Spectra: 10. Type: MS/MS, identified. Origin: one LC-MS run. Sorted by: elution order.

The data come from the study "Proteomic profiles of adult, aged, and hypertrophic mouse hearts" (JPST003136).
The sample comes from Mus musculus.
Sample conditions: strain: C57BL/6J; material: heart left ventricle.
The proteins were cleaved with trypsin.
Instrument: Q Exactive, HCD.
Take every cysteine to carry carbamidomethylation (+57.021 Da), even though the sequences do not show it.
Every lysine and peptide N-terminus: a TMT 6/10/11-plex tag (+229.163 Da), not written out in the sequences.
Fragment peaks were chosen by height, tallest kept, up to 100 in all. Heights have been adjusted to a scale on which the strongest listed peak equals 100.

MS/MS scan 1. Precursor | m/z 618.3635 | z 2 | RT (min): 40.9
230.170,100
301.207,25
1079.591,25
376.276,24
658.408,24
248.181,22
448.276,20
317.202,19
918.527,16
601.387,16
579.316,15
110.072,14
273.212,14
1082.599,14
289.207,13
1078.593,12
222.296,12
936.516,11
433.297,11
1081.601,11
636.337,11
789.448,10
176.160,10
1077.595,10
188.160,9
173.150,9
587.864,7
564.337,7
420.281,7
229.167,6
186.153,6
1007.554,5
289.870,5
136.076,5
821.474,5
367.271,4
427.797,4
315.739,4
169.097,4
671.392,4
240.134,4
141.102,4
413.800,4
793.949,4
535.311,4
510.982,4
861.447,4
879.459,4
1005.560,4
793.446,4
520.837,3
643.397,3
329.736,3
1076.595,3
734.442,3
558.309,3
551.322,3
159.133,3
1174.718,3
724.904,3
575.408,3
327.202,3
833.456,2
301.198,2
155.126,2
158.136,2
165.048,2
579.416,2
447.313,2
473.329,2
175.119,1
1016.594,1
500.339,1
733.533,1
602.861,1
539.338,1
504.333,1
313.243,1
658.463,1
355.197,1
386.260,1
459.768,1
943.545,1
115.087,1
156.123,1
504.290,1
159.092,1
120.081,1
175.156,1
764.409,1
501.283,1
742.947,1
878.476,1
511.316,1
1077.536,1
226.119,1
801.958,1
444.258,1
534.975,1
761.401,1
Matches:
1) SPSGLMGK isolated at M+1, probability 99%
Modifications: only the fixed ones; Explained intensity: 31%; Cleavages seen: 7 of 7; Precursor neutral mass: 1234.712 Da (M+1 peak); Order taken from the database: none
Peaks accounted for: 230.170 whole tag | 289.207 a1 | 317.202 b1 | 376.276 y1 | 386.260 a2 | 433.297 y2 | 459.768 y7^2 | 501.283 b3 | 558.309 b4 | 564.337 y3 | 643.397 a5 | 671.392 b5 | 734.442 y5 | 821.474 y6 | 918.527 y7

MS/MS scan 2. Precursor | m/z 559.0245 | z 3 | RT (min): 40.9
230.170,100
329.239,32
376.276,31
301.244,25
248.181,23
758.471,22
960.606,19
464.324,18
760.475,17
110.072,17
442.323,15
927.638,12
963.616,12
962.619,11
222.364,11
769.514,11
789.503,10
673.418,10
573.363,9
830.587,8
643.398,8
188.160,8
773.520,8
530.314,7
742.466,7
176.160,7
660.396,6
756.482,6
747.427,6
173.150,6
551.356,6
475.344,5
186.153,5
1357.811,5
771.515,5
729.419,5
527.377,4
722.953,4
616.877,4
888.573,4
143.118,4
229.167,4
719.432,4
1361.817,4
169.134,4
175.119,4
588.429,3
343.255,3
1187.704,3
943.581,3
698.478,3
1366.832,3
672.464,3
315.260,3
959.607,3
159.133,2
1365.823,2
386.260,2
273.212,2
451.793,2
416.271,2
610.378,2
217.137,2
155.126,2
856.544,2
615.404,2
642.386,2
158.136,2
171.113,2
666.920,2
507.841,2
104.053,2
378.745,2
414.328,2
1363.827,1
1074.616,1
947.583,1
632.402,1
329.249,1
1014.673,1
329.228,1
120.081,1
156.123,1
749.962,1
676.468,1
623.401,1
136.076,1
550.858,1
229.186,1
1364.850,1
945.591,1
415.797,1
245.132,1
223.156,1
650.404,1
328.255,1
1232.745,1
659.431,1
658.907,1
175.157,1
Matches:
1) VLMSSPPKK isolated at M+1, probability 99%
Modifications: only the fixed ones; Explained intensity: 47%; Cleavages seen: 7 of 8; Precursor neutral mass: 1674.052 Da (M+1 peak); Order taken from the database: P7-K8
Peaks accounted for: 104.053 M immonium | 230.170 whole tag | 301.244 a1 | 329.239 b1 | 376.276 y1 | 414.328 a2 | 415.797 y3^2 | 442.323 b2 | 464.324 y4^2 | 507.841 y5^2 | 551.356 y6^2 | 573.363 b3 | 616.877 y7^2 | 632.402 a4 | 642.386 b4-H2O | 660.396 b4 | 673.418 y8^2 | 719.432 a5 | 729.419 b5-H2O | 747.427 b5 | 830.587 y3 | 927.638 y4 | 1014.673 y5 | 1232.745 y7

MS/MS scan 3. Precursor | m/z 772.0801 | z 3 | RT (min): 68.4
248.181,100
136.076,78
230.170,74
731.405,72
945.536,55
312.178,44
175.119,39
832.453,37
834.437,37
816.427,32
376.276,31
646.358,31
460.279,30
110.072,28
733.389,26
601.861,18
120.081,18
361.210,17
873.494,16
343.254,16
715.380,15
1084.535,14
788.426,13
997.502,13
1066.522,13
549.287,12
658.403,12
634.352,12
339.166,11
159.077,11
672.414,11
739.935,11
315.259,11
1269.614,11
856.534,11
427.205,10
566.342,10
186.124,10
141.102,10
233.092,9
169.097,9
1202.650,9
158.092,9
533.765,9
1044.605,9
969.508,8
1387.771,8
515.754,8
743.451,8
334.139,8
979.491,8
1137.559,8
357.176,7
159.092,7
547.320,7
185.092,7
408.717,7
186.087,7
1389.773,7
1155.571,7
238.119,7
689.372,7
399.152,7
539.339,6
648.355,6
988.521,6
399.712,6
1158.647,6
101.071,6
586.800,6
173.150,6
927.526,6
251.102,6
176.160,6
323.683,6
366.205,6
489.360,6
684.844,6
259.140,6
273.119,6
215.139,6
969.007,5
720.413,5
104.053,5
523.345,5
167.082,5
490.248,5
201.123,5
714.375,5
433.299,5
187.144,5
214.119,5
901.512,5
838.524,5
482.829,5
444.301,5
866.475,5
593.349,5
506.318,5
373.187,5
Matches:
1) MVWSTYSANVLTPSATVTR isolated at M+1, probability 99%
Modifications: only the fixed ones; Explained intensity: 56%; Cleavages seen: 15 of 18; Precursor neutral mass: 2313.218 Da (M+1 peak); Order taken from the database: A15-T18
Peaks accounted for: 104.053 M immonium | 136.076 Y immonium | 158.092 y1-NH3 | 159.077 internal SA | 159.092 W immonium | 167.082 internal PS-H2O | 175.119 y1 | 185.092 internal PS | 186.087 internal AN | 186.124 internal NV-CO | 187.144 internal LT-CO | 201.123 internal TV | 214.119 internal NV | 215.139 internal LT | 230.170 whole tag | 233.092 internal YS-H2O | 251.102 internal YS | 259.140 y2-NH3 | 273.119 internal SAN | 357.176 internal TPSA | 361.210 b1 | 366.205 y7^2 | 373.187 internal VWS | 460.279 b2 | 547.320 y5 | 634.352 y6 | 646.358 b3 | 714.375 y7-NH3 | 715.380 b4-H2O | 731.405 y7 | 733.389 b4 | 816.427 b5-H2O | 832.453 y8 | 834.437 b5 | 927.526 y9-H2O | 945.536 y9 | 969.508 a6 | 979.491 b6-H2O | 997.502 b6 | 1044.605 y10 | 1066.522 b7-H2O | 1084.535 b7 | 1137.559 b8-H2O | 1155.571 b8 | 1158.647 y11 | 1269.614 b9

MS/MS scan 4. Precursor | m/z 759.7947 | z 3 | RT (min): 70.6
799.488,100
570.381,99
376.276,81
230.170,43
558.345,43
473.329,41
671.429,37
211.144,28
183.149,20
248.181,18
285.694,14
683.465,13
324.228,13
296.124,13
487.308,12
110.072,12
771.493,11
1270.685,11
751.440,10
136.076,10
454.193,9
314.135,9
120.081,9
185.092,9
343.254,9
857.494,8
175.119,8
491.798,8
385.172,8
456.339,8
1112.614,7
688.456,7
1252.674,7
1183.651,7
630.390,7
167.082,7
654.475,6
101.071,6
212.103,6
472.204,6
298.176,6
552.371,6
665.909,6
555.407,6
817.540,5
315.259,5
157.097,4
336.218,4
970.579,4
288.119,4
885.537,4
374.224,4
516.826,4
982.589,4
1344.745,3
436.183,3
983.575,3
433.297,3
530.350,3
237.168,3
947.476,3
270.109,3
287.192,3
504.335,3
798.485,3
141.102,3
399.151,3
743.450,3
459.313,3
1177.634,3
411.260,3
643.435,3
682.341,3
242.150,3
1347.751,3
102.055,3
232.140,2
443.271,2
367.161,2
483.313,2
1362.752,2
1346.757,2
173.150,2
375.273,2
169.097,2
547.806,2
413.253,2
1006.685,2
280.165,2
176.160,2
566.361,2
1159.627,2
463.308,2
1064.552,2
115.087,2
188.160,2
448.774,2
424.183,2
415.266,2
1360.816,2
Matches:
1) GSLALQPSEASPLLLPPK isolated at M+1, probability 99%
Modifications: only the fixed ones; Explained intensity: 73%; Cleavages seen: 14 of 17; Precursor neutral mass: 2276.362 Da (M+1 peak); Order taken from the database: P7-S8, P12-L14
Peaks accounted for: 101.071 Q immonium | 102.055 E immonium | 157.097 internal PS-CO | 167.082 internal PS-H2O | 183.149 internal PL-CO | 185.092 internal PS | 211.144 internal PL | 230.170 whole tag | 237.168 y2^2 | 242.150 internal LQ | 270.109 internal SEA-H2O | 280.165 internal SPL-H2O | 285.694 y3^2 | 287.192 b1 | 288.119 internal SEA | 296.124 internal PSE-H2O | 298.176 internal SPL | 314.135 internal PSE | 324.228 internal PLL | 374.224 b2 | 376.276 y1 | 385.172 internal PSEA | 411.260 internal SPLL | 459.313 a3 | 472.204 internal PSEAS | 473.329 y2 | 487.308 b3 | 530.350 a4 | 552.371 y3-H2O | 558.345 b4 | 570.381 y3 | 643.435 a5 | 671.429 b5 | 683.465 y4 | 771.493 a6 | 799.488 b6 | 983.575 b8 | 1006.685 y7 | 1112.614 b9 | 1183.651 b10 | 1252.674 b11-H2O | 1270.685 b11

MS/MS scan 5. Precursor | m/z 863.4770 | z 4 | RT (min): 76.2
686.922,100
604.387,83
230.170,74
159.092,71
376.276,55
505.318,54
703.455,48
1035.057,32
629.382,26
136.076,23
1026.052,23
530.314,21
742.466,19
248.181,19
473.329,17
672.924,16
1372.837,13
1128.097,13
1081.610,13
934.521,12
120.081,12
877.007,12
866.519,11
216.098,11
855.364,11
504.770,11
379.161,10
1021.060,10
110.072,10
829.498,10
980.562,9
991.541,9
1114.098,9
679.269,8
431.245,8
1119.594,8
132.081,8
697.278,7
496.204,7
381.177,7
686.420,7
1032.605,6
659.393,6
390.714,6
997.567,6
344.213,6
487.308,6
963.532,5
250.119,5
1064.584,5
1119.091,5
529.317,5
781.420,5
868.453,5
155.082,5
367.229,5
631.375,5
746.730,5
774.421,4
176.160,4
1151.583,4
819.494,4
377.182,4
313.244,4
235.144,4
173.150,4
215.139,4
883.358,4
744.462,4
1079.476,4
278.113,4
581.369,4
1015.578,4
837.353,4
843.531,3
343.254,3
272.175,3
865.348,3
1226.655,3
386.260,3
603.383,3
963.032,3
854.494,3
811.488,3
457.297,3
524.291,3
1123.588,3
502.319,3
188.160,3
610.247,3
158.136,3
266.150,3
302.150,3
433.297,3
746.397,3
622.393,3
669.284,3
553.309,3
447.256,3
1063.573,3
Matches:
1) NSVVISWKPPADDGGSWITNYVVEK isolated at M+2, probability 99%
Modifications: only the fixed ones; Explained intensity: 75%; Cleavages seen: 22 of 24; Precursor neutral mass: 3449.879 Da (M+2 peak); Order taken from the database: P9-A11
Peaks accounted for: 136.076 Y immonium | 159.092 W immonium | 215.139 internal IT | 216.098 internal TN | 230.170 whole tag | 250.119 internal NY-CO | 266.150 internal PPA | 278.113 internal NY | 344.213 b1 | 376.276 y1 | 377.182 internal NYV | 379.161 internal TNY | 381.177 internal PPAD | 431.245 b2 | 487.308 y2-H2O | 496.204 internal PPADD | 502.319 a3 | 505.318 y2 | 530.314 b3 | 604.387 y3 | 629.382 b4 | 631.375 internal SWK | 686.922 b8^2 | 703.455 y4 | 742.466 b5 | 744.462 internal ISWK | 811.488 b6-H2O | 819.494 b11^2 | 829.498 b6 | 866.519 y5 | 877.007 b12^2 | 934.521 b13^2 | 963.032 b14^2 | 963.532 y6-NH3 | 980.562 y6 | 991.541 b15^2 | 997.567 b7-H2O | 1015.578 b7 | 1026.052 b16-H2O^2 | 1035.057 b16^2 | 1064.584 y7-NH3 | 1081.610 y7 | 1119.091 b17-H2O^2 | 1119.594 b17-NH3^2 | 1128.097 b17^2 | 1226.655 b19-NH3^2 | 1372.837 b8

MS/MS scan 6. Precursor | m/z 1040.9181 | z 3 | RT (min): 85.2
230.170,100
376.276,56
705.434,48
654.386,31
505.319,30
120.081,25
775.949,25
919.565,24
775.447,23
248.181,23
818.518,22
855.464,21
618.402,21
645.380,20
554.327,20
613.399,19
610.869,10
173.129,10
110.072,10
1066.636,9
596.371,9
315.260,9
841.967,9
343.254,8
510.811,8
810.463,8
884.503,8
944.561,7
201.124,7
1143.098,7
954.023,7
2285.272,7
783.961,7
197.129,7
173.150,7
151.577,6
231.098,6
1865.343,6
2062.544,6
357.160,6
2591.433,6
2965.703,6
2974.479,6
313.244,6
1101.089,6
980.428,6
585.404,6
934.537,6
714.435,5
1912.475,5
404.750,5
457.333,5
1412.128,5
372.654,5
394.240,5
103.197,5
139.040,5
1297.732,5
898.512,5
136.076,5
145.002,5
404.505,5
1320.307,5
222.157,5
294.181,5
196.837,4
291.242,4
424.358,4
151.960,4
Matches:
1) LRNPPVNSLSLECLTEFTISLEK isolated at M+2, probability 99%
Modifications: only the fixed ones; Explained intensity: 70%; Cleavages seen: 15 of 22; Precursor neutral mass: 3119.732 Da (M+2 peak); Order taken from the database: R2-N3, P4-N7, L11-E12, L14-E16
Peaks accounted for: 120.081 F immonium | 173.129 internal SL-CO | 197.129 internal PV | 201.124 internal SL | 230.170 whole tag | 231.098 internal TE | 294.181 internal PPV | 315.260 a1 | 343.254 b1 | 376.276 y1 | 505.319 y2 | 510.811 b7^2 | 554.327 b8^2 | 585.404 a3 | 596.371 b3-NH3 | 610.869 b9^2 | 613.399 b3 | 618.402 y3 | 645.380 b10-H2O^2 | 654.386 b10^2 | 705.434 y4 | 775.447 b12^2 | 775.949 b12^2+i | 818.518 y5 | 855.464 b13^2 | 919.565 y6 | 954.023 b15-NH3^2 | 1066.636 y7

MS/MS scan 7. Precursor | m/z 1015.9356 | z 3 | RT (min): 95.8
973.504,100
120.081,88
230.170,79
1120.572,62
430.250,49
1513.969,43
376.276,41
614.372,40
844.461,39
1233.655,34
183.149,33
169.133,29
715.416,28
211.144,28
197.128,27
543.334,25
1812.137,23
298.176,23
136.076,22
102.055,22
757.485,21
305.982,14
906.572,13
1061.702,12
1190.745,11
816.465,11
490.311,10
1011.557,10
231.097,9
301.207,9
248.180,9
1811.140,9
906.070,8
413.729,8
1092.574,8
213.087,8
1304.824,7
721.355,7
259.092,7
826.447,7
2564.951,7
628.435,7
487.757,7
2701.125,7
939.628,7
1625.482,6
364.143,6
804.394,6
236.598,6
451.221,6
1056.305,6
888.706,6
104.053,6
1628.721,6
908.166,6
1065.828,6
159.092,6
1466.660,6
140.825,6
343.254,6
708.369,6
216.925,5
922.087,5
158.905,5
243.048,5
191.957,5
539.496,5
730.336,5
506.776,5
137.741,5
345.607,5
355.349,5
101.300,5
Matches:
1) AELATEEFLPVTPILEGFVILRK isolated at M+2, probability 99%
Modifications: only the fixed ones; Explained intensity: 78%; Cleavages seen: 13 of 22; Precursor neutral mass: 3044.785 Da (M+2 peak); Order taken from the database: P10-T12, P13-L15, G17-R22
Peaks accounted for: 102.055 E immonium | 120.081 F immonium | 169.133 internal PV-CO | 183.149 internal LP-CO | 197.128 internal PV | 211.144 internal LP | 213.087 internal TE-H2O | 230.170 whole tag | 231.097 internal TE | 259.092 internal EE | 298.176 internal PVT | 301.207 b1 | 376.276 y1 | 430.250 b2 | 543.334 b3 | 614.372 b4 | 628.435 y3-NH3 | 715.416 b5 | 757.485 y11^2 | 816.465 a6 | 826.447 b6-H2O | 844.461 b6 | 906.070 y14^2 | 906.572 y14^2+i | 973.504 b7 | 1061.702 y7 | 1092.574 a8 | 1120.572 b8 | 1190.745 y8 | 1233.655 b9 | 1513.969 y11 | 1811.140 y14 | 1812.137 y14+i

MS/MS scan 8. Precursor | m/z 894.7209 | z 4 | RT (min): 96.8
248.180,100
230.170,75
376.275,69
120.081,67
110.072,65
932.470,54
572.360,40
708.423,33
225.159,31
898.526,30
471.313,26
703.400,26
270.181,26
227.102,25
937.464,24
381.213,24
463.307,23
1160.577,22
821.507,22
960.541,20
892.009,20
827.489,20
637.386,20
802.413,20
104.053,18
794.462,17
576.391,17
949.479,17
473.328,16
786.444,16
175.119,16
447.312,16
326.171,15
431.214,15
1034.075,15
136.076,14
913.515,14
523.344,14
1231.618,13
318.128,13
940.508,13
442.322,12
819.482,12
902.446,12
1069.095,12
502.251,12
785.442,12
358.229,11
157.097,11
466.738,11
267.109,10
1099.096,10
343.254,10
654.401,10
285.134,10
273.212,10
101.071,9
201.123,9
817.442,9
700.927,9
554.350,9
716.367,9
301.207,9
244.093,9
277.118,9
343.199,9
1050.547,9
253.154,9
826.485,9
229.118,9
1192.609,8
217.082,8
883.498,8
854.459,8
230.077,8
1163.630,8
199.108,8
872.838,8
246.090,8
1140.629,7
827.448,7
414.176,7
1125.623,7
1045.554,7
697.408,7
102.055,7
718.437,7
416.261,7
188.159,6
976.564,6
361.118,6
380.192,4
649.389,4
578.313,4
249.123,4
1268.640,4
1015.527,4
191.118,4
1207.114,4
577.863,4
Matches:
1) AYNMLDIIHAVIDEREFFEIMPSYAK isolated at M+2, probability 90%
Modifications: only the fixed ones; Explained intensity: 26%; Cleavages seen: 10 of 25; Precursor neutral mass: 3574.854 Da (M+2 peak); Order taken from the database: Y2-N3, M4-D6, H9-E19, I20-M21, S23-Y24
Peaks accounted for: 102.055 E immonium | 104.053 M immonium | 110.072 H immonium | 120.081 F immonium | 136.076 Y immonium | 230.170 whole tag | 273.212 a1 | 301.207 b1 | 376.275 y1 | 447.312 y2 | 578.313 b3 | 697.408 y4 | 794.462 y5 | 937.464 b6 | 1050.547 b7 | 1163.630 b8 | 1268.640 b19^2

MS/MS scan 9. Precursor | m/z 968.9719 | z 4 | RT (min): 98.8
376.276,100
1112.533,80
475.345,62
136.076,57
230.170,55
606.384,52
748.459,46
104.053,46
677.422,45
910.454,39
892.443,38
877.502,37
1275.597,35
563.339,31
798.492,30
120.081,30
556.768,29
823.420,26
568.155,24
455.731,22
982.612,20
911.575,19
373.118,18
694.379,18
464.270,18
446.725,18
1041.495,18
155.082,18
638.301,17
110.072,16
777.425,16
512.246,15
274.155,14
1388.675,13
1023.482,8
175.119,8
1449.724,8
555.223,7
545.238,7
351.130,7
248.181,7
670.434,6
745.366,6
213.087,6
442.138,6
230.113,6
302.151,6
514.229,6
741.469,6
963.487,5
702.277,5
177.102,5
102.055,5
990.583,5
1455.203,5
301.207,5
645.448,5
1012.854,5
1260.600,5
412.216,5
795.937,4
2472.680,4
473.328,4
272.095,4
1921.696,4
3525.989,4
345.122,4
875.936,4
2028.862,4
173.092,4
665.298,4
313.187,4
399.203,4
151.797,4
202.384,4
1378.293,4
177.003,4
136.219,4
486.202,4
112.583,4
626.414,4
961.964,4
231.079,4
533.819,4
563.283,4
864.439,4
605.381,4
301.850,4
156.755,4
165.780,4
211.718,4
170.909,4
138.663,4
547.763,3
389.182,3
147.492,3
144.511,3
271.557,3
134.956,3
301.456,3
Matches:
1) AYVMESMAYLTSGMLDQPGFPDCSIEAAMVK isolated at M+2, probability 98%
Modifications: only the fixed ones; Explained intensity: 66%; Cleavages seen: 19 of 30; Precursor neutral mass: 3871.858 Da (M+2 peak); Order taken from the database: T11-Q17, P18-F20, P21-S24
Peaks accounted for: 102.055 E immonium | 104.053 M immonium | 120.081 F immonium | 136.076 Y immonium | 155.082 internal PG | 213.087 internal PD | 230.170 whole tag | 301.207 b1 | 302.151 internal GML | 373.118 internal PDC | 376.276 y1 | 389.182 internal SGML | 399.203 internal PGFP | 464.270 b2 | 475.345 y2 | 514.229 internal PGFPD | 563.339 b3 | 606.384 y3 | 677.422 y4 | 694.379 b4 | 702.277 internal PDCSIE | 748.459 y5 | 823.420 b5 | 875.936 y14^2 | 877.502 y6 | 892.443 b6-H2O | 910.454 b6 | 990.583 y7 | 1023.482 b7-H2O | 1041.495 b7 | 1112.533 b8 | 1275.597 b9 | 1388.675 b10 | 1449.724 y11

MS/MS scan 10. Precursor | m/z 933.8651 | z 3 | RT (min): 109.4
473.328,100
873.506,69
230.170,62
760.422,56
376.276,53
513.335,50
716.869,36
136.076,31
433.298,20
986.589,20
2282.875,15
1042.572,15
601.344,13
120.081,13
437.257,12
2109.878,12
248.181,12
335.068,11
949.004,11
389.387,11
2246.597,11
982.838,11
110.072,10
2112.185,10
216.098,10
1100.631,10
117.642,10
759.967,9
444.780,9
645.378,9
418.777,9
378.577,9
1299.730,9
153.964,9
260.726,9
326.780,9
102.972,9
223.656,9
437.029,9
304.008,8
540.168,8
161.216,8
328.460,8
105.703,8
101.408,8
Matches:
1) AVTAMGILNTIDTLLSVVEDHK isolated at M+1, probability 90%
Modifications: only the fixed ones; Explained intensity: 53%; Cleavages seen: 7 of 21; Precursor neutral mass: 2798.573 Da (M+1 peak); Order taken from the database: A1-G6, T10-L15, S16-D20
Peaks accounted for: 110.072 H immonium | 216.098 internal NT | 230.170 whole tag | 376.276 y1 | 473.328 a3 | 513.335 y2 | 760.422 b6 | 873.506 b7 | 986.589 b8 | 1042.572 y7 | 1100.631 b9